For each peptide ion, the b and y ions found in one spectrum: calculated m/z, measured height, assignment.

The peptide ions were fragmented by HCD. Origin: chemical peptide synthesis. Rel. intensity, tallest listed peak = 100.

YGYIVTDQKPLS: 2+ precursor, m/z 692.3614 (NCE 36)
219.1339 ... 3 (y2), 221.0921 ... 52 (b2), 316.1867 ... 32 (y3), 384.1554 ... 100 (b3), 444.2816 ... 25 (y4), 497.2395 ... 8 (b4), 582.3190 ... 3 (y10++), 596.3079 ... 1 (b5), 687.3672 ... 6 (y6), 788.4149 ... 15 (y7),
887.4833 ... 12 (y8), 1000.5673 ... 3 (y9)

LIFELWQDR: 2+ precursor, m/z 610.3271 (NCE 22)
175.1190 ... 3 (y1), 227.1754 ... 63 (b2), 290.1459 ... 8 (y2), 374.2438 ... 10 (b3), 418.2045 ... 16 (y3), 497.2431 ... 54 (y7++), 503.2864 ... 21 (b4), 553.7851 ... 4 (y8++), 604.2838 ... 49 (y4), 616.3705 ... 15 (b5),
717.3679 ... 29 (y5), 802.4498 ... 4 (b6), 846.4105 ... 22 (y6), 930.5084 ... 2 (b7), 993.4789 ... 100 (y7), 1106.5629 ... 3 (y8)

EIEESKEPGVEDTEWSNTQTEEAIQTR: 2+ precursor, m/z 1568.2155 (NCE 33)
243.1339 ... 48 (b2), 404.2252 ... 52 (y3), 588.3464 ... 68 (y5), 845.3887 ... 100 (b7)

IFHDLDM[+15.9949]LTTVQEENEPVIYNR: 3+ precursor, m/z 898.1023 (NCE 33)
175.1190 ... 24 (y1), 261.1598 ... 2 (b2), 289.1619 ... 13 (y2), 371.1819 ... 2 (b6++), 381.2189 ... 4 (y6++), 398.2187 ... 10 (b3), 444.6996 ... 5 (b7++), 452.2252 ... 40 (y3), 501.2417 ... 2 (b8++), 513.2456 ... 11 (b4),
551.7655 ... 2 (b9++), 565.3093 ... 29 (y4), 602.2894 ... 2 (b10++), 626.3297 ... 6 (b5), 664.3777 ... 7 (y5), 741.3566 ... 13 (b6), 761.4304 ... 100 (y6), 888.3920 ... 23 (b7), 890.4730 ... 16 (y7), 966.4382 ... 2 (b16++),
1001.4761 ... 16 (b8), 1004.5160 ... 27 (y8), 1064.4988 ... 2 (b18++), 1102.5238 ... 6 (b9), 1133.5586 ... 21 (y9), 1203.5714 ... 5 (b10), 1262.6012 ... 23 (y10), 1302.6399 ... 4 (b11), 1390.6598 ... 17 (y11), 1430.6985 ... 2 (b12),
1489.7281 ... 4 (y12), 1590.7759 ... 4 (y13)

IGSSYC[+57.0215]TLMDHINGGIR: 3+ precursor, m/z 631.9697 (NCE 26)
171.1128 ... 21 (b2), 175.1190 ... 4 (y1), 258.1448 ... 7 (b3), 345.1768 ... 2 (b4), 383.7196 ... 3 (y7++), 402.2459 ... 4 (y4), 441.2330 ... 3 (y8++), 506.7533 ... 6 (y9++), 516.2889 ... 13 (y5), 563.2953 ... 6 (y10++),
613.8192 ... 15 (y11++), 629.3729 ... 7 (y6), 693.8345 ... 37 (y12++), 766.4318 ... 6 (y7), 775.3661 ... 32 (y13++), 818.8821 ... 24 (y14++), 862.3982 ... 47 (y15++), 881.4588 ... 9 (y8), 882.4026 ... 15 (b8), 890.9089 ... 100 (y16++),
1012.4993 ... 8 (y9), 1125.5834 ... 4 (y10), 1226.6310 ... 3 (y11)

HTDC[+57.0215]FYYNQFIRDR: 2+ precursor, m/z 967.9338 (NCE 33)
175.1190 ... 100 (y1), 239.1139 ... 84 (b2), 290.1459 ... 23 (y2), 1274.6277 ... 21 (y9), 1797.8013 ... 35 (y13)

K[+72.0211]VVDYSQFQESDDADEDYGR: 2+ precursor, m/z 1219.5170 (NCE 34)
175.1190 ... 18 (y1), 232.1404 ... 28 (y2), 300.1918 ... 100 (b2), 395.2037 ... 89 (y3), 399.2602 ... 41 (b3), 510.2307 ... 34 (y4), 514.2871 ... 47 (b4), 639.2733 ... 59 (y5), 677.3505 ... 15 (b5), 754.3002 ... 28 (y6),
825.3373 ... 56 (y7), 940.3643 ... 37 (y8), 1055.3912 ... 13 (y9), 1142.4232 ... 57 (y10), 1271.4658 ... 47 (y11), 1399.5244 ... 26 (y12), 1546.5929 ... 51 (y13), 1761.6835 ... 22 (y15), 1924.7468 ... 15 (y16)

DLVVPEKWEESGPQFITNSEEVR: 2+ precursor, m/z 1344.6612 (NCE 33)
175.1190 ... 30 (y1), 229.1183 ... 100 (b2), 274.1874 ... 13 (y2), 328.1867 ... 70 (b3), 834.3952 ... 15 (y7), 947.4792 ... 12 (y8), 1094.5476 ... 8 (y9), 1319.6591 ... 15 (y11), 1376.6804 ... 13 (y12), 1463.7125 ... 17 (y13),
1592.7551 ... 11 (y14), 1721.7977 ... 7 (y15), 1907.8770 ... 11 (y16)

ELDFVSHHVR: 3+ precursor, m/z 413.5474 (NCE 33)
175.1190 ... 30 (y1), 206.1268 ... 4 (y3++), 243.1339 ... 2 (b2), 274.1874 ... 20 (y2), 274.6562 ... 34 (y4++), 318.1722 ... 46 (y5++), 367.7065 ... 29 (y6++), 411.2463 ... 67 (y3), 441.2407 ... 12 (y7++), 498.7541 ... 15 (y8++),
548.3052 ... 31 (y4), 555.2961 ... 1 (y9++), 635.3372 ... 100 (y5), 734.4056 ... 29 (y6), 881.4741 ... 2 (y7), 996.5010 ... 1 (y8)

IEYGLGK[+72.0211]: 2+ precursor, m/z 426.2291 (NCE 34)
243.1339 ... 30 (b2), 276.1554 ... 100 (y2), 305.1658 ... 3 (y5++), 389.2395 ... 37 (y3), 406.1973 ... 3 (b3), 446.2609 ... 45 (y4), 463.2187 ... 1 (b4), 576.3028 ... 19 (b5), 609.3243 ... 5 (y5)

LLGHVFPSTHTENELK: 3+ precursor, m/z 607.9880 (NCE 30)
147.1128 ... 64 (y1), 227.1754 ... 28 (b2), 260.1969 ... 64 (y2), 421.2558 ... 36 (b4), 435.7194 ... 32 (y7++), 486.2433 ... 12 (y8++), 503.2824 ... 12 (y4), 520.3242 ... 40 (b5), 529.7593 ... 4 (y9++), 545.2957 ... 12 (b10++),
578.2856 ... 100 (y10++), 595.8195 ... 4 (b11++), 632.3250 ... 20 (y5), 651.8199 ... 96 (y11++), 660.3408 ... 8 (b12++), 667.3926 ... 36 (b6), 701.3541 ... 48 (y12++), 717.3622 ... 24 (b13++), 733.3727 ... 68 (y6), 769.8835 ... 12 (y13++),
781.8835 ... 72 (b14++), 798.3943 ... 68 (y14++), 838.4255 ... 12 (b15++), 854.9363 ... 12 (y15++), 870.4316 ... 24 (y7), 952.5251 ... 12 (b9), 971.4792 ... 8 (y8), 1058.5112 ... 12 (y9), 1155.5641 ... 48 (y10), 1302.6324 ... 20 (y11)

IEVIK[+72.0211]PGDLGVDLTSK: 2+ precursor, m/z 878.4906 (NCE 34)
147.1128 ... 3 (y1), 234.1448 ... 4 (y2), 243.1339 ... 55 (b2), 335.1925 ... 5 (y3), 342.2024 ... 48 (b3), 448.2766 ... 6 (y4), 455.2864 ... 6 (b4), 551.2930 ... 4 (y11++), 563.3035 ... 10 (y5), 651.3510 ... 6 (y12++),
655.4025 ... 2 (b5), 662.3719 ... 2 (y6), 711.3979 ... 1 (b13++), 719.3934 ... 9 (y7), 832.4775 ... 12 (y8), 947.5044 ... 3 (y9), 1004.5259 ... 7 (y10), 1101.5786 ... 100 (y11), 1301.6947 ... 14 (y12), 1414.7788 ... 3 (y13)

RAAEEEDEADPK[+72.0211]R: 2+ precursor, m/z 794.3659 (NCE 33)
175.1190 ... 12 (y1), 228.1455 ... 1 (b2), 428.2252 ... 3 (b4), 472.2878 ... 100 (y3), 557.2678 ... 2 (b5), 658.3519 ... 2 (y5), 686.3104 ... 3 (b6), 787.3945 ... 8 (y6), 801.3373 ... 16 (b7), 902.4214 ... 1 (y7),
930.3799 ... 4 (b8), 1001.4171 ... 3 (b9), 1031.4640 ... 2 (y8), 1116.4440 ... 90 (b10), 1160.5066 ... 3 (y9), 1360.5863 ... 1 (y11), 1413.6128 ... 2 (b12), 1431.6234 ... 2 (y12)